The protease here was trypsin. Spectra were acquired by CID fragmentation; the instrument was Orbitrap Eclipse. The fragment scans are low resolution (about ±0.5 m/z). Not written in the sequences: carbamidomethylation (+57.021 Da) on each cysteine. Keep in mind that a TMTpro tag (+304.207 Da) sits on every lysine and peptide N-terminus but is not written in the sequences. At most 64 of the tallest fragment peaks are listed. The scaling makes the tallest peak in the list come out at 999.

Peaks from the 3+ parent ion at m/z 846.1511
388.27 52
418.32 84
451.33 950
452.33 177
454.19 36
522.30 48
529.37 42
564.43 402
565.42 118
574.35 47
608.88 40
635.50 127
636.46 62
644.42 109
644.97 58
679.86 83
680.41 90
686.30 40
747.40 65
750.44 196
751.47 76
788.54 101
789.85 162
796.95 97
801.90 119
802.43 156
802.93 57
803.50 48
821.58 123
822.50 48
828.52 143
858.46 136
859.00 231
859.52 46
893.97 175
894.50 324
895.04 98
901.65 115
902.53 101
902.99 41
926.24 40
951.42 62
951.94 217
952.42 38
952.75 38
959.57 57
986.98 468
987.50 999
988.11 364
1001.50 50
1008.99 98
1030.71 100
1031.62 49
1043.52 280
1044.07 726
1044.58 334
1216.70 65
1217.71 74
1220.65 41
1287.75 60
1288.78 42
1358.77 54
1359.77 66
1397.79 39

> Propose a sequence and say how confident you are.
IGVTLIEGEAADELADALK [99%]

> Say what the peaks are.
- b1, 418.32
- y1, 451.33
- y1 13C, 452.33
- y2, 564.43
- y2 13C, 565.42
- b3, 574.35
- b9^2, 608.88
- y3, 635.50
- y3 13C, 636.46
- b10^2, 644.42
- b11^2, 679.86
- y4, 750.44
- y4 13C, 751.47
- b5, 788.54
- b13^2, 801.90
- y5, 821.58
- y5 13C, 822.50
- b14^2, 858.46
- b15^2, 893.97
- b6, 901.65
- b16^2, 951.94
- b17^2, 987.50
- b7, 1030.71
- b18^2, 1044.07
- b9, 1216.70
- b10, 1287.75
- b10 13C, 1288.78
- b11, 1358.77

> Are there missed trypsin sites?
It has none.

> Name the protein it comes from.
Putative nucleotide sugar-1-phosphate transferase (KY5_7127, A0A291QL22), residues 178 to 196.

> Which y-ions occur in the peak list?
y1, y2, y3, y4 and y5.